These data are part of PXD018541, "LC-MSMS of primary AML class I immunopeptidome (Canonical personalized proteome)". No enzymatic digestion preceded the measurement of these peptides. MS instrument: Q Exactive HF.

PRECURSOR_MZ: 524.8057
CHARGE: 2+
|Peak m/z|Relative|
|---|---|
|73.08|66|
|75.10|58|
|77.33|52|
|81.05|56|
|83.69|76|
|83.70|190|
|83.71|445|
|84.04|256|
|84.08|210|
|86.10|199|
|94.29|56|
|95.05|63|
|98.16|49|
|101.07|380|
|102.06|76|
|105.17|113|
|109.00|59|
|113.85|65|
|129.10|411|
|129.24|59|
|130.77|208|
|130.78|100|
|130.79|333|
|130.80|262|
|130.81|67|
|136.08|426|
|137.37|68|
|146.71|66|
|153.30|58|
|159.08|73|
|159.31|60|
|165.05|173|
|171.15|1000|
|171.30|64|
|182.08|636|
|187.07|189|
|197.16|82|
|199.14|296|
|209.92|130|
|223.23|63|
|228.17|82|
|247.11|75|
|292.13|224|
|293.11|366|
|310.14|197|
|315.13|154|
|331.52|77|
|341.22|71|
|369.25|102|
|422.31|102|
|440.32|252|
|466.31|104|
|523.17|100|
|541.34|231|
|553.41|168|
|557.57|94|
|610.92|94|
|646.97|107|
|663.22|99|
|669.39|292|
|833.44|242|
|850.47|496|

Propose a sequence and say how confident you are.
VVKLLGEQY - 99%

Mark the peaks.
- 171.15: a2
- 182.08: y1
- 850.47: y7
- 136.08: immonium Y
- 101.07: immonium Q
- 293.11: y2-17
- 199.14: b2
- 84.04: immonium E-18
- 440.32: b4
- 833.44: y7-17
- 292.13: y2-18
- 84.08: immonium K-17
- 86.10: immonium L/I
- 310.14: y2
- 553.41: b5
- 315.13: int GEQ
- 422.31: b4-18
- 102.06: immonium E